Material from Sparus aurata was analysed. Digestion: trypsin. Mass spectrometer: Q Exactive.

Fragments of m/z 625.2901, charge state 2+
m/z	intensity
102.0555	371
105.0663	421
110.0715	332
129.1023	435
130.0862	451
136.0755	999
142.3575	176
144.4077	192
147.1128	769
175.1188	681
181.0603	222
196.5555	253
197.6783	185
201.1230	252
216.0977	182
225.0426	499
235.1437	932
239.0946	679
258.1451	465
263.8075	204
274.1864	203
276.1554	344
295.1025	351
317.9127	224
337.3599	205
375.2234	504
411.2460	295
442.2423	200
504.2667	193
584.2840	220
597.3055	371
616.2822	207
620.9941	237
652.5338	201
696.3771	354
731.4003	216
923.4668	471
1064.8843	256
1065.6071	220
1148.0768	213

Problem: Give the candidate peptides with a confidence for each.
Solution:
1) QQM[+15.9949]DNLEVEK	0.99

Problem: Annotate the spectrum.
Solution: 147.1128: y1; 276.1554: y2; 375.2234: y3; 504.2667: y4; 731.4003: y6; 129.1023: y1-18; 130.0862: y1-17; 258.1451: y2-18; 616.2822: parent-18^2; 102.0555: immonium E

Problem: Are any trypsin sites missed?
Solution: Zero.

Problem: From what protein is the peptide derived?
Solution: Major vault protein (MVP, A0A671WGR6), residues 795 to 804.